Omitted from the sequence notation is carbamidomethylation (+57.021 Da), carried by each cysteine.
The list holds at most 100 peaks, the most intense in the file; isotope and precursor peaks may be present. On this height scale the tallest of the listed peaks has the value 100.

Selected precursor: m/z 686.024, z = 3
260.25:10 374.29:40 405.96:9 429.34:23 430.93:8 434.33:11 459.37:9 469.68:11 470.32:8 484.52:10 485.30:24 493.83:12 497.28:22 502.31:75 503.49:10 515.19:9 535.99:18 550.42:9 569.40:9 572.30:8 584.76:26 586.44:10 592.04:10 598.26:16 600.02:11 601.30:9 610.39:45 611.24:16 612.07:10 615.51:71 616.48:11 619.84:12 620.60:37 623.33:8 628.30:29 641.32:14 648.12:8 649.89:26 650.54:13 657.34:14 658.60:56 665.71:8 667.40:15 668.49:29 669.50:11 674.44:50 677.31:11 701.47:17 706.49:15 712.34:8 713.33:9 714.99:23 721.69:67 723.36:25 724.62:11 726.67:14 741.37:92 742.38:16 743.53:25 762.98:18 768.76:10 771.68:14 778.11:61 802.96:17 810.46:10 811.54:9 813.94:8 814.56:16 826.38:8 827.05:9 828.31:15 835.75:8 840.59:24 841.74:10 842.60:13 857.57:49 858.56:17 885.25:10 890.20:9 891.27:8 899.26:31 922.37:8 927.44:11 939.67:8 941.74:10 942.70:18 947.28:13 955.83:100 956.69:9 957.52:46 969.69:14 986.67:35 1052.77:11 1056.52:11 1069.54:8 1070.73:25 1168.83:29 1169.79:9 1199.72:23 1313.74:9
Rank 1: EGAEQIISEIQ[Deamidated]NQLQNLK
Match probability: 95%
PTMs: deamidation on Q11 | Chemical formula: C87H146N24O33 | Share of listed intensity explained: 57% | Cleavages seen: 13 of 17 | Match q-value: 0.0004 | Species: Bacillus subtilis | Measured neutral mass: 2055.050 Da
Peak annotations:
260.25	y2
374.29	y3
470.32	b9-18(2+)
497.28	b5-18
502.31	y4
503.49	y4 M+1
515.19	b5
535.99	b10(2+)
550.42	y9(2+)
610.39	b6-18
611.24	b6-18 M+1
615.51	y5
616.48	y5 M+1
628.30	b6
657.34	b12(2+)
658.60	y11(2+)
712.34	b13-18(2+)
714.99	y12(2+)
721.69	b13(2+)
723.36	b7-18
741.37	b7
742.38	b7 M+1
743.53	y6
771.68	y13(2+)
778.11	b14(2+)
810.46	b8-18
835.75	y14(2+)
857.57	y7
858.56	y7 M+1
899.26	b16(2+)
939.67	b9-18
955.83	b17(2+)
957.52	b9
986.67	y8
1070.73	b10
1199.72	b11
1313.74	b12

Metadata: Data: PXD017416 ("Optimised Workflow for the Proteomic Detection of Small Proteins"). The sample originates from Bacillus subtilis subsp. subtilis str. 168. Conditions of this sample: strain: 168 trp+; material: cells (intracellular proteins); extract: Lys-C digest; method: LTQ Orbitrap Elite, CID. Fragmentation used: CID. Fragment tolerance: 0.5 m/z.